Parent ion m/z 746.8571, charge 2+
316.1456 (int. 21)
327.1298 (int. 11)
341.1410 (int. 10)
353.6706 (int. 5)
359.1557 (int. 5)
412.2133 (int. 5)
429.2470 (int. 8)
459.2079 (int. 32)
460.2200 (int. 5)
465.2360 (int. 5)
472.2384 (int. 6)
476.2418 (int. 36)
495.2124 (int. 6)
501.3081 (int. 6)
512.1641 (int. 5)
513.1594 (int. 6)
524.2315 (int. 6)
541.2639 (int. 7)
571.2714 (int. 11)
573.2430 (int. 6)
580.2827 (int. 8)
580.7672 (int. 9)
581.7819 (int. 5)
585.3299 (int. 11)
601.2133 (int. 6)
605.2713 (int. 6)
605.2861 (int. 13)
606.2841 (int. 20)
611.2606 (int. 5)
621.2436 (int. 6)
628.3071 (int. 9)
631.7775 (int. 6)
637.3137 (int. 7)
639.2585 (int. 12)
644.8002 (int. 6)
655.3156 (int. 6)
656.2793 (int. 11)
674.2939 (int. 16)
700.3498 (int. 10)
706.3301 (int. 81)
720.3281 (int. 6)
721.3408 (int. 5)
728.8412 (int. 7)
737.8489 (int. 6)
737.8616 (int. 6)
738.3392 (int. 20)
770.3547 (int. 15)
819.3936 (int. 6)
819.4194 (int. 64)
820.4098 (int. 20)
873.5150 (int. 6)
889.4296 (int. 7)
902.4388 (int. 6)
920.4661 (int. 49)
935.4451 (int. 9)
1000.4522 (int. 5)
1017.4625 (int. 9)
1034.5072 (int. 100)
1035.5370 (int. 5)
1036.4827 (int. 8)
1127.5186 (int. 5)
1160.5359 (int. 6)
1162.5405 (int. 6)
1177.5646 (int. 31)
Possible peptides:
#1 DSLE[Methyl]NTLTETEAR (probable)
Modified residues: methylation on E4; Explained intensity: 66%; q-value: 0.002; Observed mass: 1491.700 Da; Order not fixed by the main ion series: D1-L3, T10-R13
Marked peaks: {"316.1456": "b3", "341.1410": "int(E[Methyl]NT-H2O)", "353.6706": "y6++", "359.1557": "int(E[Methyl]NT)", "459.2079": "b4", "472.2384": "int(LE[Methyl]NT)", "476.2418": "y4", "573.2430": "b5", "580.2827": "y10-H2O++", "580.7672": "y10-NH3++", "605.2861": "y5", "637.3137": "y11-NH3++", "656.2793": "b6-H2O", "674.2939": "b6", "706.3301": "y6", "737.8489": "prec-H2O++", "738.3392": "prec-NH3++", "770.3547": "b7-NH3", "819.4194": "y7", "920.4661": "y8", "1000.4522": "b9-NH3", "1017.4625": "b9", "1034.5072": "y9", "1160.5359": "y10-NH3", "1177.5646": "y10"}

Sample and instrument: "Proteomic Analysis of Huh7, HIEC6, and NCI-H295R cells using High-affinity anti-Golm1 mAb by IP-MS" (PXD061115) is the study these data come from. Sample species: Homo sapiens. Experimental condition: strain: HIEC-6; treatment: control IgG pull-down; extract: immunoprecipitation. The proteins had been digested by trypsin. Instrument used: Bruker Daltonics timsTOF series.